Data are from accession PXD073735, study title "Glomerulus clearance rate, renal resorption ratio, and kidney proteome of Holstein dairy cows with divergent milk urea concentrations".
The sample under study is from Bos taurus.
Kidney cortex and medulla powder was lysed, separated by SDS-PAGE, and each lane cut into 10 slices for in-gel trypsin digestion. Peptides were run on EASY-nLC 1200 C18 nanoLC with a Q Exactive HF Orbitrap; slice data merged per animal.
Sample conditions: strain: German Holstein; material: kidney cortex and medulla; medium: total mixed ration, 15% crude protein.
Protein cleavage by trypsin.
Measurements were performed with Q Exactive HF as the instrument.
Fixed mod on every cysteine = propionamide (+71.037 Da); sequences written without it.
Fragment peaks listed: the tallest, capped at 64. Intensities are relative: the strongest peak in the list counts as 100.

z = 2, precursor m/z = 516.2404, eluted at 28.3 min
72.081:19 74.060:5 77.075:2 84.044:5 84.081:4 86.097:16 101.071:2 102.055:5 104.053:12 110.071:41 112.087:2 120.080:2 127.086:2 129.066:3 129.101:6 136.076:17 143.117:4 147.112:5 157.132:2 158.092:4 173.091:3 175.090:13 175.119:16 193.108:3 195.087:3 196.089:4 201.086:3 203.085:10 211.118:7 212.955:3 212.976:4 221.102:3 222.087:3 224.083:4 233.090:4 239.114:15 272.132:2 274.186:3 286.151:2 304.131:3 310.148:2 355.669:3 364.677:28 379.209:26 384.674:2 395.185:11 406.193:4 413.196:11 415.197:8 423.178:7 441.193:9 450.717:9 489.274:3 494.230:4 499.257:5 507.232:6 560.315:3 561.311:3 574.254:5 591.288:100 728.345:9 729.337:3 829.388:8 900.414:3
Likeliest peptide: MATHPDGFR
P(correct): 99%
Modified residues: none; Elemental formula: C44H66N14O13S; Monoisotopic mass: 1030.4654 Da; Explained intensity: 70%; Bond coverage: 7 of 8; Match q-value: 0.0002; Taxon: Bos taurus; Specificity: one end was not made by the enzyme
Annotation: [(591.288, "y5"), (110.071, "immonium H"), (364.677, "y6^2"), (379.209, "y3"), (175.119, "y1"), (239.114, "int TH"), (175.090, "a2"), (104.053, "immonium M"), (413.196, "a4"), (203.085, "b2"), (441.193, "b4"), (450.717, "y8^2"), (728.345, "y6"), (415.197, "y7^2"), (829.388, "y7"), (423.178, "b4-H2O"), (211.118, "int TH-CO"), (507.232, "prec-H2O^2"), (574.254, "y5-NH3"), (74.060, "immonium T"), (158.092, "y1-NH3"), (406.193, "y7-H2O^2"), (494.230, "y4"), (355.669, "y6-H2O^2"), (221.102, "b4^2"), (304.131, "b3"), (173.091, "int AT"), (310.148, "int ATH"), (112.087, "immonium R-NH3"), (120.080, "immonium F")]